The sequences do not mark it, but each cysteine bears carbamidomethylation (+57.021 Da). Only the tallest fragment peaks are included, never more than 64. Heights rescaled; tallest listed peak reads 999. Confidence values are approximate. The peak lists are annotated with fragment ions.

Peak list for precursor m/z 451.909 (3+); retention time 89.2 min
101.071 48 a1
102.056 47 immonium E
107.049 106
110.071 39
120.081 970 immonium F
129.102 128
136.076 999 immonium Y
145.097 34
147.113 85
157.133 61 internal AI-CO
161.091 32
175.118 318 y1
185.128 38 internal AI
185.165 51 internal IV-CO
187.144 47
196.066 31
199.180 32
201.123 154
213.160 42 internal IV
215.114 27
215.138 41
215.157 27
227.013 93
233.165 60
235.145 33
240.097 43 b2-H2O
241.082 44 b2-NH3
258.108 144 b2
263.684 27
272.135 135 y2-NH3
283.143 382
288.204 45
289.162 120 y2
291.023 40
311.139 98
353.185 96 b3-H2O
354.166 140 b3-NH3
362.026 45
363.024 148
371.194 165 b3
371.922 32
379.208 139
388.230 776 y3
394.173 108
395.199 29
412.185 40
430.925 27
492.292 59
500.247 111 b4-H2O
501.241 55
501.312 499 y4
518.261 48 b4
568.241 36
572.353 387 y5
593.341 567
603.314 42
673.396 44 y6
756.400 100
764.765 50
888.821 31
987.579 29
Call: QEIFYTAIVNR
Posterior probability: 99%
Modified residues: none | Theoretical neutral mass: 1352.7089 Da | Intensity explained: 63% | Bonds covered: 9 of 10 | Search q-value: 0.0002 | Protein match: Lymphocyte-specific helicase (Hells, Q60848) | Protein's organism: Mus musculus
Probable co-eluting peptide: FYTLFGR, charge 2, m/z 452.24; its peaks: b2 311.139, y3 379.208, b3 412.185, y4 492.292, y5 593.341, y6 756.400

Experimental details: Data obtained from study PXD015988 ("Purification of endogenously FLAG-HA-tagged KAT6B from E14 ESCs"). The sample was sourced from Mus musculus. Sample details: strain: E14 embryonic stem cells; material: nuclear extract; genotype: endogenous N-terminal FLAG-HA-tagged Kat6b; treatment: FLAG affinity purification, bait KAT6B; extract: anti-FLAG pull-down eluate, in-gel trypsin digest. Digested with trypsin. Instrument used: Orbitrap Fusion Lumos. Fragmentation used: HCD.